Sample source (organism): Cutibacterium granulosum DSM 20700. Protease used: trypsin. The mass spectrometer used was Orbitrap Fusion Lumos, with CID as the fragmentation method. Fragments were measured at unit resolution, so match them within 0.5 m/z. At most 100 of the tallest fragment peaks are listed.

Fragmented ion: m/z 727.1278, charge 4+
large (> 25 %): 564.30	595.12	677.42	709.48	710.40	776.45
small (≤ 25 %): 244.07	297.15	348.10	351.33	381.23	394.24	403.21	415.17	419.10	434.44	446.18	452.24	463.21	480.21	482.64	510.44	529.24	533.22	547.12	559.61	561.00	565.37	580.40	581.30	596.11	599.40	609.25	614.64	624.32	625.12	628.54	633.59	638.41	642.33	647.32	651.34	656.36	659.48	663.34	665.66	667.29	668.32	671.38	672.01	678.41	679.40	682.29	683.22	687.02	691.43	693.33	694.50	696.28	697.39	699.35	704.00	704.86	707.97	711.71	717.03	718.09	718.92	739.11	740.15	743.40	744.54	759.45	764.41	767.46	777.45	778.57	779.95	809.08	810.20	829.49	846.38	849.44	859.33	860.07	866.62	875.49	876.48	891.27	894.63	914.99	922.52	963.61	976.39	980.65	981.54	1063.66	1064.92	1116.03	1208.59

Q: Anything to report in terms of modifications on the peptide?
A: No, none.

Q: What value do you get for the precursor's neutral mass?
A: 2904.482 Da [(m/z − 1.00728) × 4].

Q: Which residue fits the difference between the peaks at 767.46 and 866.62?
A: A residue mass of 99.07, that of valine (V), matches the observed gap of 99.16.

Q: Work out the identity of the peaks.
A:
- y14-H2O++, 709.48
- b21+++, 677.42
- b16-H2O++, 776.45
- b12++ or b6+, 595.12
- b10+, 980.65
- b8+, 767.46
- b5+, 480.21
- y7-H2O+, 759.45
- b4+, 381.23
- b11++, 559.61
- b9+, 866.62
- b10+ iso1, 981.54
- y12+, 1208.59

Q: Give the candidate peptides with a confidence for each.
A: SGVHVDATVNHAGKPVQSGSTVVLTDSDK, probability 90%